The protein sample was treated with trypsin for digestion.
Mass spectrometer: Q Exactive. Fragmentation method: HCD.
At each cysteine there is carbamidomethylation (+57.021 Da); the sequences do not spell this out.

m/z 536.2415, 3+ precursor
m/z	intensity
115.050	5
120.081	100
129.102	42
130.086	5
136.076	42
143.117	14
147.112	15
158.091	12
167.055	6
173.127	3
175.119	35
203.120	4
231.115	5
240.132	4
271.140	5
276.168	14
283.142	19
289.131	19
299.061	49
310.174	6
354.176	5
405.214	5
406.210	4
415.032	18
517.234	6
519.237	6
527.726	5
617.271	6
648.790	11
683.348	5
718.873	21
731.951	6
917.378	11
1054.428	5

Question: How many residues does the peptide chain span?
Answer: It contains 11 residues.

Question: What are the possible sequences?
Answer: FYK(gg)HNADFCYK [99%]

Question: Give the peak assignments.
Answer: 120.08 = immonium F; 129.10 = y1-H2O; 130.09 = y1-NH3; 136.08 = immonium Y; 147.11 = y1; 283.14 = a2; 310.17 = y2; 527.73 = y8++; 617.27 = y4; 648.79 = y9++; 917.38 = y7; 1054.43 = y8

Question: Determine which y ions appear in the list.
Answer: y1, y2, y4, y7, y8 and y9.

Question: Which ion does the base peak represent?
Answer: mz=120.081; ion=immonium F; description=the immonium ion of phenylalanine

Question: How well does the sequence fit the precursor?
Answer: A theoretical m/z of 536.2418 puts the error at -0.5 ppm.